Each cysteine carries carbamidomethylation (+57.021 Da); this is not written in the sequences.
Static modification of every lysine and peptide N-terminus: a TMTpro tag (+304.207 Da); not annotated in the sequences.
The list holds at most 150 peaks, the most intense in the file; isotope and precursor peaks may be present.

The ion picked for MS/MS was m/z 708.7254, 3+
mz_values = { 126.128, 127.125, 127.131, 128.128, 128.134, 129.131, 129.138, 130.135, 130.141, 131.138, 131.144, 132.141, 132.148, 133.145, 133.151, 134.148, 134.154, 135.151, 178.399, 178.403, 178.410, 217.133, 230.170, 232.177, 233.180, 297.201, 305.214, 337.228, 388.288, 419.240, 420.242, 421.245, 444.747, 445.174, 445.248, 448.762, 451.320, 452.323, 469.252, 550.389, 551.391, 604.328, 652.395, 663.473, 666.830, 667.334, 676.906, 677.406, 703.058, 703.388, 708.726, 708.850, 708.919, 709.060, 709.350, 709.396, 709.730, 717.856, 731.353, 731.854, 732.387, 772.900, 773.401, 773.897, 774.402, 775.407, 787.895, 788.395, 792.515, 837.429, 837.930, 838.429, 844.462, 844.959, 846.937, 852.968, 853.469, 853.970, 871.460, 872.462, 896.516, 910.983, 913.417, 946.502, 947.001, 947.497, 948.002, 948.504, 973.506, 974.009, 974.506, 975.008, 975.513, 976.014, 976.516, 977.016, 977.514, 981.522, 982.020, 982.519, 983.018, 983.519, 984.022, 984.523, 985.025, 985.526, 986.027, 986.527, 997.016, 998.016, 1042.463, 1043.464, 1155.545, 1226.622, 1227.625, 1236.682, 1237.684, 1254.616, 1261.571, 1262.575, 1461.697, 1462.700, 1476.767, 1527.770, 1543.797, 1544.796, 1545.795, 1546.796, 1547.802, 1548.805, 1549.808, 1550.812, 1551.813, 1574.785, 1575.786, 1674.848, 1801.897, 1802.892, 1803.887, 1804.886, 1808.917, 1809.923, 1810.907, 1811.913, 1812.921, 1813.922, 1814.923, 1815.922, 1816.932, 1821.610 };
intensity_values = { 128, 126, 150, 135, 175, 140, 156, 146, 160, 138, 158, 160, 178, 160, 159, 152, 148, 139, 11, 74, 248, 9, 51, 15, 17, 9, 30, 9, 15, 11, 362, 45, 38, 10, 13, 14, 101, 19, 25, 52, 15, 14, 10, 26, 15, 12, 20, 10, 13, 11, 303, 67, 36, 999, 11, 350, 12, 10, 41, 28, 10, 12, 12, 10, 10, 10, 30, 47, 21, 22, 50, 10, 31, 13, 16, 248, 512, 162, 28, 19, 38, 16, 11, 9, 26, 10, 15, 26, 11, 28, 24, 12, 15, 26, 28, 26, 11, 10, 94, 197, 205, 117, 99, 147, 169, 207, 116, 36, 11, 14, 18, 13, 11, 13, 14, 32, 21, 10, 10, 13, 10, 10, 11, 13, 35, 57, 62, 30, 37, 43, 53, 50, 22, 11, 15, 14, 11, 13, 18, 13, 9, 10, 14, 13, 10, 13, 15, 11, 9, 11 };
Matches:
* DPSQRPSMEEIVK | 99%
Modifications: only the fixed ones; Monoisotopic mass: 2123.1542 Da; Mass error: +0.1 ppm; Matched intensity: 47%; Bond coverage: 8 of 12; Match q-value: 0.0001; Protein match: Mitogen-activated protein kinase kinase kinase 7 (MAP3K7, O43318); Location: 270-282; Species: Homo sapiens; Precursor neutral mass: 2123.154 Da
Assignments:
b1	420.242
precursor(3+)	708.726
y12(2+)	852.968
reporter ion	132.148
reporter ion	128.134
reporter ion	130.141
reporter ion	133.145
reporter ion	132.141
reporter ion	133.151
reporter ion	131.144
reporter ion	129.138
reporter ion	134.148
reporter ion	127.131
reporter ion	134.154
reporter ion	130.135
reporter ion	129.131
reporter ion	135.151
reporter ion	131.138
reporter ion	128.128
reporter ion	126.128
reporter ion	127.125
y1	451.320
a11 13C3	1549.808
y2	550.389
b11(2+) 13C	788.395
b1 13C	421.245
a11 13C2	1548.805
b10(2+)	731.353
b5(2+)	444.747
a11 13C	1547.802
y8	1236.682
y12-17(2+)	844.462
b11(2+)	787.895
a11	1546.796
tag ion	305.214
b5-17	871.460
b10(2+) 13C	731.854
y3	663.473
int PSQR	469.252
b12(2+)	837.429
y4	792.515
y8 13C	1237.684
b5-17 13C	872.462
y1 13C	452.323
b11 13C	1575.786
y2 13C	551.391
b9(2+)	666.830
b3	604.328
y12-17(2+) 13C	844.959
b5(2+) 13C	445.248
b9(2+) 13C	667.334
b11	1574.785
b4	732.387
b10 13C	1462.700
int PSME	445.174
b10	1461.697

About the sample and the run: Sample source (organism): Homo sapiens. Proteins were cut into peptides with trypsin. MS instrument: Orbitrap Fusion Lumos | fragmentation: HCD.